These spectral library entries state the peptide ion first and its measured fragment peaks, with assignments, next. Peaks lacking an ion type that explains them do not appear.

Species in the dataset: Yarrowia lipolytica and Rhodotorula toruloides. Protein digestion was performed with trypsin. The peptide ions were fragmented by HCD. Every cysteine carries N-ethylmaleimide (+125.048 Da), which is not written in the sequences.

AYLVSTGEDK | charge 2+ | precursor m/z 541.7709
136.075 261 imm. Y
147.112 15 y1
185.163 112 int LV-CO
207.111 841 a2
213.158 60 int LV
235.106 666 b2
249.158 39 int YL-CO
262.138 66 y2
277.153 35 int YL
302.096 11 int GED
348.190 380 b3
373.170 10 y3-H2O
391.182 15 y3
403.144 15 int TGED
415.715 18 y8-H2O++
419.264 30 a4
424.720 35 y8++
447.259 35 b4
448.202 77 y4
506.252 20 y9++
531.239 12 y5-H2O
532.767 12 precursor-H2O++
549.250 129 y5
618.272 34 y6-H2O
636.282 897 y6
717.339 31 y7-H2O
735.350 932 y7
830.423 30 y8-H2O
848.433 999 y8
1011.494 34 y9
Confidence: 0.99

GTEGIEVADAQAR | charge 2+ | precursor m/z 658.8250
131.082 48 a2
141.065 70 b2-H2O
159.076 67 b2
175.119 170 y1
187.072 48 int EG
246.154 44 y2
270.109 67 b3-H2O
288.120 38 b3
300.156 34 int EGI
327.132 92 b4-H2O
345.142 110 b4
430.231 198 a5
440.215 103 b5-H2O
445.252 174 y4
458.227 62 b5
560.283 161 y5
569.257 57 b6-H2O
631.319 532 y6
649.824 51 precursor-H2O++
668.331 46 b7-H2O
686.330 40 b7
730.388 463 y7
841.417 67 y8-H2O
859.432 999 y8
972.511 137 y9
1029.538 356 y10
1140.552 41 y11-H2O
1158.574 49 y11
Confidence: 0.99

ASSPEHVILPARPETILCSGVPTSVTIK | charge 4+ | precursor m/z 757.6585
129.102 17 y1-H2O
147.112 20 y1
171.112 16 int PT-CO
187.144 49 int TI-CO
199.107 20 int PT
215.139 25 int TI
355.107 29 int CSG-H2O
361.244 31 y3
373.117 18 int CSG
373.226 418 y7++
486.257 29 int PTSVT
547.344 41 y5
599.339 17 int PTSVTI
609.263 28 b6
648.391 62 y6
708.334 61 b7
727.429 32 y7-H2O
745.445 999 y7
784.422 30 b15-H2O++
793.419 104 b15++
821.414 58 b8
840.956 35 b16-H2O++
844.515 23 y8
849.961 370 b16++
901.533 48 y9
906.503 389 b17++
934.499 70 b9
988.565 49 y10
1013.531 20 b10-H2O
1020.531 93 b18++
1064.047 34 b19++
1083.553 190 b20-H2O++
1092.558 641 b20++
1142.091 176 b21++
1216.621 39 y11
Confidence: 0.99

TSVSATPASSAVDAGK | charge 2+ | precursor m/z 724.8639
129.101 33 y1-H2O
147.112 36 y1
171.076 33 b2-H2O
187.071 40 int DA
189.087 46 b2
244.093 39 int DAG
260.122 23 int SAT
270.144 126 b3-H2O
275.170 46 y3
343.161 22 int PASS
357.176 45 b4-H2O
375.187 36 b4
390.198 50 y4
428.213 57 b5-H2O
451.731 58 y10++
489.271 23 y5
493.244 75 y11-H2O++
529.265 52 b6-H2O
547.279 27 b6
572.286 24 y13-H2O++
621.819 46 y14-H2O++
647.337 29 y7
715.864 91 precursor-H2O++
734.364 57 y8
805.393 42 y9
902.456 999 y10
1003.503 319 y11
1056.529 44 y12-H2O
1074.540 141 y12
1161.575 273 y13
Confidence: 0.99